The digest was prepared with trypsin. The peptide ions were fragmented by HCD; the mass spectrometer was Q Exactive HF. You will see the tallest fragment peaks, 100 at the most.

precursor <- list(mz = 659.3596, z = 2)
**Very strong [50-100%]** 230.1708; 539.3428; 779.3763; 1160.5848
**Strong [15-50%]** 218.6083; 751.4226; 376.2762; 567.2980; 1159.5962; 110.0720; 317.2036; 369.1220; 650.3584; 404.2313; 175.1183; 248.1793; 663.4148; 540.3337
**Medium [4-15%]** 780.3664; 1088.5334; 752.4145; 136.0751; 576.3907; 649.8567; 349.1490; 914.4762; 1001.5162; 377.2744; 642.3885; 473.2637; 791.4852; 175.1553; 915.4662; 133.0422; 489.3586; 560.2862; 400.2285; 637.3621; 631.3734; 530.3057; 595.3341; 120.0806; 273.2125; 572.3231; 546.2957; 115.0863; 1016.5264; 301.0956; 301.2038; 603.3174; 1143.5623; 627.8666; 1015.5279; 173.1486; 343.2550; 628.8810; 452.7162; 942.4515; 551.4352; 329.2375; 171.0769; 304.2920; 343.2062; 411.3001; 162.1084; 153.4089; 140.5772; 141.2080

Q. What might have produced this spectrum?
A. (tmt)-SSYPDYK(tmt)
Confidence: 99%
Not ruled out: none found

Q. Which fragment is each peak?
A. 136.0751 is immonium Y, 230.1708 is tag ion, 317.2036 is b1, 376.2762 is y1, 404.2313 is b2, 539.3428 is y2, 567.2980 is b3, 650.3584 is p-H2O^2, 751.4226 is y4, 779.3763 is b5, 914.4762 is y5, 942.4515 is b6, 1001.5162 is y6

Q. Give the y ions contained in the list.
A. y1, y2, y4, y5 and y6.

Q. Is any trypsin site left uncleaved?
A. Zero.

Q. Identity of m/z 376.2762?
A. The peak at m/z 376.2762 comes from y1, that is, the last residue (K), charge 1+.

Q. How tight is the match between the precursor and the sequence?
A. The m/z calculates to 659.3582, so the error is +2.1 ppm.